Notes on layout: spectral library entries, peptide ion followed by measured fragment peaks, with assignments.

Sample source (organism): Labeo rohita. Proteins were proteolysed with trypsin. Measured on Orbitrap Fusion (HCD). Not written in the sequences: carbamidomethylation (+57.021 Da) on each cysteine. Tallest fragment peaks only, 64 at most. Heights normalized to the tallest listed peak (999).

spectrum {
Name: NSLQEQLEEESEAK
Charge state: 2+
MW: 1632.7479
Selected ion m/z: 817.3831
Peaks
101.070=75 (immonium Q);
129.101=248 (y1-18);
130.085=78 (y1-17);
136.075=172;
147.112=93 (y1);
157.133=109;
173.456=79;
173.471=999;
174.086=121 (a2);
175.118=128;
195.074=69;
202.081=316 (b2);
215.138=131 (int. LE-28);
218.148=131 (y2);
221.083=74;
242.148=152 (int. LQ);
243.133=142 (int. LE);
258.108=93 (int. QE);
272.170=247;
297.155=373 (b3-18);
314.171=178;
315.166=516 (b3);
319.197=112;
329.184=77 (y3-18);
342.177=86;
355.069=144;
357.066=109;
390.234=132;
410.240=274;
417.213=71;
428.251=197;
434.223=147 (y4);
443.223=89 (b4);
499.287=155;
563.273=73 (y5);
572.269=70 (b5);
582.326=136;
604.365=78;
651.295=113 (y11-18^2+);
653.365=100;
673.336=104;
692.312=210 (y6);
693.300=101;
745.382=100;
774.467=236;
800.448=171;
821.356=303 (y7);
875.405=77;
895.398=75;
934.441=318 (y8);
936.447=142;
1010.419=125;
1036.440=72;
1037.432=74;
1045.472=192 (y9-17);
1062.492=253 (y9);
1081.463=189;
1174.520=113 (y10-17);
1179.565=94;
1191.543=424 (y10);
1209.532=130;
1302.564=119 (y11-17);
1303.580=134;
1319.600=226 (y11)
}
Est. probability: 99%